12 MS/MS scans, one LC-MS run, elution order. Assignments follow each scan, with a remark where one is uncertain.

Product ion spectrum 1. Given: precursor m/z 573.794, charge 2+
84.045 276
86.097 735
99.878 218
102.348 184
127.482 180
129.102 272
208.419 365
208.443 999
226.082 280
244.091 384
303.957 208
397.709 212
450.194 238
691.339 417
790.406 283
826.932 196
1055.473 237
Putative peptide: ENIVIQCEAK, 0.90
Mods: none
Elemental formula: C48H83N13O17S
Share of listed intensity explained: 51%
Explained peaks: Imm-E-H2O at 84.05, Imm-L/I at 86.10, y1-H2O at 129.10, b2-H2O at 226.08, b2 at 244.09, y4 at 450.19, y6 at 691.34, y7 at 790.41

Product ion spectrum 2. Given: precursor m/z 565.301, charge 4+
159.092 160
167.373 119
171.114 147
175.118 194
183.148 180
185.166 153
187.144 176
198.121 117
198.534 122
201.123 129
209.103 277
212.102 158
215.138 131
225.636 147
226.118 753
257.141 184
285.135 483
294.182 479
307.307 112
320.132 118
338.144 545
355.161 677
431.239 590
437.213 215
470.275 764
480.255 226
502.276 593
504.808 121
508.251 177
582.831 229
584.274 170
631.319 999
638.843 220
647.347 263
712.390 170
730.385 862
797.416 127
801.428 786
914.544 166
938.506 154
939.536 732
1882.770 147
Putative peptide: KVVDRPMLPQEYAVEAHFK selected as M+1, 0.99
Mods: none
Elemental formula: C103H161N27O28S
Share of listed intensity explained: 76%
Explained peaks: internal AV at 171.11, internal PQ-CO at 198.12, internal AH at 209.10, internal PQ at 226.12, internal HF-CO at 257.14, internal HF at 285.14, y2 at 294.18, internal EAH-H2O at 320.13, internal EAH at 338.14, internal PQE at 355.16, y3 at 431.24, internal VEAH at 437.21, b8++ at 470.28, y4 at 502.28, b10++ at 582.83, y5 at 631.32, b11-NH3++ at 638.84, b11++ at 647.35, y6 at 730.39, y7 at 801.43, b8 at 939.54

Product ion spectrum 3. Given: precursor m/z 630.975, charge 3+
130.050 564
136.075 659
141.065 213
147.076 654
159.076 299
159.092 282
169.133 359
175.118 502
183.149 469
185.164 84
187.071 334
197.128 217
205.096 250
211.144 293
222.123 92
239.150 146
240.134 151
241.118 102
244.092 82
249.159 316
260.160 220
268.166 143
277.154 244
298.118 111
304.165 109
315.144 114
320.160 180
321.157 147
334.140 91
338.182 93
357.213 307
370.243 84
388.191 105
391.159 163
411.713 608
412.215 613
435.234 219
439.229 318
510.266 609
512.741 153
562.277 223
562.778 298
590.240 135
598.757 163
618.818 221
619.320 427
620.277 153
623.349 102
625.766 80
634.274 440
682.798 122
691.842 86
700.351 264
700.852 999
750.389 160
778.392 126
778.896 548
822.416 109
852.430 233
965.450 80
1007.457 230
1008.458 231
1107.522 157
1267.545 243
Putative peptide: WQNVHFHCSGAPVAPLQ, 0.90
Mods: none
Elemental formula: C86H123N25O22S
Share of listed intensity explained: 22%
Explained peaks: y1-NH3 at 130.05, y1 at 147.08, Imm-W at 159.09, y2 at 260.16, internal APV at 268.17, b2-NH3 at 298.12, b2 at 315.14, y3 at 357.21, b10-NH3++ at 590.24, b10++ at 598.76, b11-NH3++ at 625.77, b11++ at 634.27, b12++ at 682.80, b11 at 1267.55

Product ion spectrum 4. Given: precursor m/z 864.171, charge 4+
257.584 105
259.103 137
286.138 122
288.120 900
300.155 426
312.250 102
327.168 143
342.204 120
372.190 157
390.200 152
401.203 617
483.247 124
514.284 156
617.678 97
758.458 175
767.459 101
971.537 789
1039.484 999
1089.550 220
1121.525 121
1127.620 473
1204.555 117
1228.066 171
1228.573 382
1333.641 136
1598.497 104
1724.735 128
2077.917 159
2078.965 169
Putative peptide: ITADLLSN[Deamidated]GIDVYPQKEFDEDSEDRLVNEK, 0.50; else ITADLLSNGIDVYPQKEFDEDSEDRLVNEK selected as M+1, 0.35; else ITADLLSNGIDVYPQ[Deamidated]KEFDEDSEDRLVNEK, 0.05
Explained peaks (first sequence): internal N[Deamidated]GI at 286.14, internal TAD at 288.12, internal ADL at 300.16, internal DLL at 342.20, y3-H2O at 372.19, y3 at 390.20, b4 at 401.20, b5 at 514.28, y6 at 758.46, y17++ at 1039.48, y9 at 1089.55, y20++ at 1228.07, y20++ 13C at 1228.57, y11 at 1333.64, y14 at 1724.74

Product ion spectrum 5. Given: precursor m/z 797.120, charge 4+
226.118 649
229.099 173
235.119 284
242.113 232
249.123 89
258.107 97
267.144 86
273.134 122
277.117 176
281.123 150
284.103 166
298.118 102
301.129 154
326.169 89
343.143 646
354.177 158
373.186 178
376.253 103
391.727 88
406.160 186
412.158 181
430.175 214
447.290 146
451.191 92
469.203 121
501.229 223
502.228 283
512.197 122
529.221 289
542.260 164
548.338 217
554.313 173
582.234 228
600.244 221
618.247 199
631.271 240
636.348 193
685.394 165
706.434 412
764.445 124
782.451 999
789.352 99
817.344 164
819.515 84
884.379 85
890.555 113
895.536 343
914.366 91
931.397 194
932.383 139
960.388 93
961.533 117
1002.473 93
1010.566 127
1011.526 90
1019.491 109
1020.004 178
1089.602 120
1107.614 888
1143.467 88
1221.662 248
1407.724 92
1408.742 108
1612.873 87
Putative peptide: STSGPGMPMNWPQFEEWNPDLPHTATKK selected as M+2, 0.75; else STSGPGMPMNWPQ[Deamidated]FEEWNPDLPHTATKK selected as M+1, 0.10; else none of these, 0.15
The 1 Da shift has two readings: isotope or deamidation.
Explained peaks (first sequence): internal SGP at 242.11, b3-H2O at 258.11, internal PDL at 326.17, internal PMN at 343.14, internal PQF at 373.19, y3 at 376.25, y7++ at 391.73, internal FEE at 406.16, y4 at 447.29, b6-H2O at 469.20, internal PQFE at 502.23, internal PMNW at 529.22, y5 at 548.34, y10++ at 554.31, b7-H2O at 600.24, b7 at 618.25, internal PQFEE at 631.27, internal PHTATK at 636.35, y6 at 685.39, y7-H2O at 764.45, y7 at 782.45, internal PQFEEW at 817.34, y8 at 895.54, b10 at 960.39, y9 at 1010.57, y17++ at 1019.49, y10-H2O at 1089.60, y10 at 1107.61, y11 at 1221.66, y12 at 1407.72

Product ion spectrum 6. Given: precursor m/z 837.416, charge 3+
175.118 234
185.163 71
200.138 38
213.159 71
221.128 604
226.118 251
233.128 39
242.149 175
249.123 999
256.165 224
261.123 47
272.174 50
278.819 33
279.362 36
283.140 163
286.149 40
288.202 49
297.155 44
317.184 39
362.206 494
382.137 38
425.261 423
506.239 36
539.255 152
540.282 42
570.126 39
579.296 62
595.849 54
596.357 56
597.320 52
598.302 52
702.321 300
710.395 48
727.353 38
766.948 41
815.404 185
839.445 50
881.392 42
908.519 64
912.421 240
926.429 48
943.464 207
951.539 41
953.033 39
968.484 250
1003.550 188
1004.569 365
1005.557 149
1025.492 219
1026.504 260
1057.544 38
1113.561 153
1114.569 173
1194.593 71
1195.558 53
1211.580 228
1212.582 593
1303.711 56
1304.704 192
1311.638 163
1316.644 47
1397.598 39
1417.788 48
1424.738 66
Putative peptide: LQAFHIEEPQ[Deamidated]AMGLQLYYNSR selected as M+1, 0.75; else LQAFHIEEPQAMGLQLYYNSR selected as M+2, 0.15
The 1 Da shift has two readings: isotope or deamidation.
Explained peaks (first sequence): y1 at 175.12, b2 at 242.15, y4-H2O++ at 261.12, y4 at 539.26, b5-H2O at 579.30, b5 at 597.32, y5 at 702.32, b6 at 710.40, b13++ at 727.35, y6 at 815.40, b7 at 839.45, y7-NH3 at 926.43, y7 at 943.46, b8 at 968.48, y17++ at 1025.49, y9 at 1113.56, y9 13C at 1114.57, b10 at 1194.59

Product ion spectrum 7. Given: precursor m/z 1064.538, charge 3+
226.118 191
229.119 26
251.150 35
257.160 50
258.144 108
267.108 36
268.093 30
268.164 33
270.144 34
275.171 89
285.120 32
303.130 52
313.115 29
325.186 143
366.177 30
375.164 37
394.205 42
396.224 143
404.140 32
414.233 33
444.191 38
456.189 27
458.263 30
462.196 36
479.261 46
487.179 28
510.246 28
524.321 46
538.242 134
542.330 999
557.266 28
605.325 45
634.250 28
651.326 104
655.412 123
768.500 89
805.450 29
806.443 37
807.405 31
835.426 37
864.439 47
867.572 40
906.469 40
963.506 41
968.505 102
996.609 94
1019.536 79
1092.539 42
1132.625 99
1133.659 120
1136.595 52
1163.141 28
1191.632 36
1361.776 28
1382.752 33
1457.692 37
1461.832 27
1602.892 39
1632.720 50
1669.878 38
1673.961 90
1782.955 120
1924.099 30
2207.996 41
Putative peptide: SQSSN[Deamidated]DTFPTAMHIAAAVEVHEVLLPGLQK, 0.70; else SQSSNDTFPTAMHIAAAVEVHEVLLPGLQK selected as M+1, 0.20
The 1 Da shift has two readings: isotope or deamidation.
Explained peaks (first sequence): internal VE at 229.12, internal HI at 251.15, y2-H2O at 257.16, y2-NH3 at 258.14, internal HE at 267.11, internal LPG at 268.16, internal PTA at 270.14, y2 at 275.17, b3-H2O at 285.12, b3 at 303.13, internal EVH at 366.18, internal PGLQ at 396.22, internal HEVL at 479.26, b5-H2O at 487.18, internal PTAMH at 538.24, y5 at 542.33, internal PTAMHI at 651.33, y6 at 655.41, y7 at 768.50, y8 at 867.57, y9 at 996.61, y10 at 1133.66, y12 at 1361.78, y16 at 1673.96, y18 at 1924.10

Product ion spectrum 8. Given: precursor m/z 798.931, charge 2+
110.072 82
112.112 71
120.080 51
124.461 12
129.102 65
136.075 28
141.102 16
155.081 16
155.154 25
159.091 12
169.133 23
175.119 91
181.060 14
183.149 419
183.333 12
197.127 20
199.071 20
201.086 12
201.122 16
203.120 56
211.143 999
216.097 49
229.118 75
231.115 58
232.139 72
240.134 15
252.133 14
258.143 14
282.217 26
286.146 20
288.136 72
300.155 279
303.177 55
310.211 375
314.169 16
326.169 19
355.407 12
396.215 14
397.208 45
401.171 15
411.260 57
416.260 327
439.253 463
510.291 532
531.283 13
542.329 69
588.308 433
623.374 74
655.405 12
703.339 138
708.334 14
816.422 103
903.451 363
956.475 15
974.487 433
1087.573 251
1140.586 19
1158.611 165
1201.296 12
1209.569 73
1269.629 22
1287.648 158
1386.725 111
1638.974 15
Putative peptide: [Delta:H(2)C(2)]-LAVEALASLDGDLAGR, 0.90
Mods: an acetaldehyde adduct on the N-terminus
Share of listed intensity explained: 86%
Explained peaks: a1 at 112.11, y1 at 175.12, a2 at 183.15, internal EA at 201.09, internal SL at 201.12, b2 at 211.14, internal VE at 229.12, y2 at 232.14, a3 at 282.22, internal AVE at 300.16, y3 at 303.18, b3 at 310.21, internal EAL at 314.17, a4 at 411.26, y4 at 416.26, b4 at 439.25, b5 at 510.29, y5 at 531.28, y6 at 588.31, b6 at 623.37, y7 at 703.34, y8 at 816.42, y9 at 903.45, y10-H2O at 956.48, y10 at 974.49, y11 at 1087.57, y12 at 1158.61, y13-H2O at 1269.63, y13 at 1287.65, y14 at 1386.73

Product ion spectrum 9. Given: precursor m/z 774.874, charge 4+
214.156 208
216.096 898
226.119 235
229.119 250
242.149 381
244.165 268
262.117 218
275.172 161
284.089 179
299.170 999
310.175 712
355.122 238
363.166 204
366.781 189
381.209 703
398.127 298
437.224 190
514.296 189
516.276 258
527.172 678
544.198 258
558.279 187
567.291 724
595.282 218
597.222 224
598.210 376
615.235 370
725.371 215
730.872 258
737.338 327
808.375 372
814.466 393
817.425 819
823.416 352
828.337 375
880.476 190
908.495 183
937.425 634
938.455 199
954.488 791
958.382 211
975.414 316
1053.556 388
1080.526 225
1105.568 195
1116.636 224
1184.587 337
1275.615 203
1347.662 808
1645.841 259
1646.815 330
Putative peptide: QDGNEAVGGFFSQIGQLYMVHHLWAYK selected as M+1, 0.90; else QDGNEAVGGFFSQ[Deamidated]IGQLYMVHHLWAYK, 0.10
The 1 Da shift has two readings: isotope or deamidation.
Mods: none
Elemental formula: C143H203N37O39S
Share of listed intensity explained: 67%
Explained peaks (first sequence): internal QI-CO at 214.16, a2 at 216.10, internal QI at 242.15, internal GGF at 262.12, b3-NH3 at 284.09, internal QIG at 299.17, y2 at 310.18, internal FSQ at 363.17, y3 at 381.21, b4-NH3 at 398.13, b5-NH3 at 527.17, b5 at 544.20, y4 at 567.29, b6-H2O at 597.22, b6-NH3 at 598.21, b6 at 615.24, y11++ at 730.87, y6 at 817.43, y13++ at 823.42, b9 at 828.34, y7 at 954.49, b10-NH3 at 958.38, b10 at 975.41, y8 at 1053.56, y9 at 1184.59, y10 at 1347.66, y13 at 1645.84

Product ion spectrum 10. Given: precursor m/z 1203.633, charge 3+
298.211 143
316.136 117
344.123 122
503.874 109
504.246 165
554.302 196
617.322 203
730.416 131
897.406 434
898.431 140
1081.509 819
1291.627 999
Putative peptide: LIFGDALLMEPLEKYPLESGVPLPSPMDLMYK selected as M+2, 0.60; else none of these, 0.40
Explained peaks: internal ALL at 298.21, internal PMD at 344.12, y4 at 554.30, b6 at 617.32, b7 at 730.42, y7 at 897.41, y9 at 1081.51, y11 at 1291.63

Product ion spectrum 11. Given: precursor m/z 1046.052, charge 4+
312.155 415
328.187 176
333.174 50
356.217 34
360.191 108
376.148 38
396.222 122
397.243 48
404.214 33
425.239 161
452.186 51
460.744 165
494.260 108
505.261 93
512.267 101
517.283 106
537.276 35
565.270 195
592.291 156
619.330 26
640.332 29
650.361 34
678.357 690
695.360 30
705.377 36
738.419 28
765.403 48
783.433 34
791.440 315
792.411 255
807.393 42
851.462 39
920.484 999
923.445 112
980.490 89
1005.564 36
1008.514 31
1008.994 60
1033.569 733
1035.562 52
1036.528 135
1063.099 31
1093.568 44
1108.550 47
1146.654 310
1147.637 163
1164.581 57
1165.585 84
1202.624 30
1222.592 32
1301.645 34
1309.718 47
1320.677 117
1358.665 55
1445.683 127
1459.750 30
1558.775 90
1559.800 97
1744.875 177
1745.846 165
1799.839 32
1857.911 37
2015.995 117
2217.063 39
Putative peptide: HAQDLILEIIYTEPVDLSLGTLGEISGHQLMSLSTADAK selected as M+2, 0.99
Mods: none
Elemental formula: C184H300N46O62S
Share of listed intensity explained: 82%
Explained peaks: internal PVD at 312.16, internal VDL at 328.19, y3 at 333.17, internal ILE at 356.22, b7++ at 396.22, y4 at 404.21, internal PVDL at 425.24, b4 at 452.19, b8++ at 460.74, y5 at 505.26, internal PVDLS at 512.27, b9++ at 517.28, a5 at 537.28, b5 at 565.27, y6 at 592.29, a6 at 650.36, b6 at 678.36, y7 at 705.38, b7 at 791.44, y8 at 792.41, b8 at 920.48, y9 at 923.45, a9 at 1005.56, y20++ at 1008.51, b9 at 1033.57, y10 at 1036.53, y22++ at 1108.55, b10 at 1146.65, y11 at 1164.58, y11 13C at 1165.59, y12 at 1301.65, b11 at 1309.72, y26++ at 1320.68, y13 at 1358.67, y14 at 1445.68, y15 at 1558.78, y17 at 1744.88, y18 at 1857.91, y20 at 2016.00

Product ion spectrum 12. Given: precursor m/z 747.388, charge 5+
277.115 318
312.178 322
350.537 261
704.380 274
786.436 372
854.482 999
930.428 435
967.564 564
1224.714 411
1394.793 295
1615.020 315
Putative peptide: DLQEDKEAVFEVSDTMSAVLQVATGVISTLQIHR selected as M+3, 0.55; else none of these, 0.45
Explained peaks: y2 at 312.18, y7 at 854.48, y8 at 967.56, y11 at 1224.71, y13 at 1394.79

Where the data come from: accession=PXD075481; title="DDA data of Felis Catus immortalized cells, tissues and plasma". The analysed material came from Felis catus. Experimental condition: material: brain tissue; health: healthy. Proteins were cut into peptides with trypsin. Instrument = Q Exactive HF; fragmentation = HCD.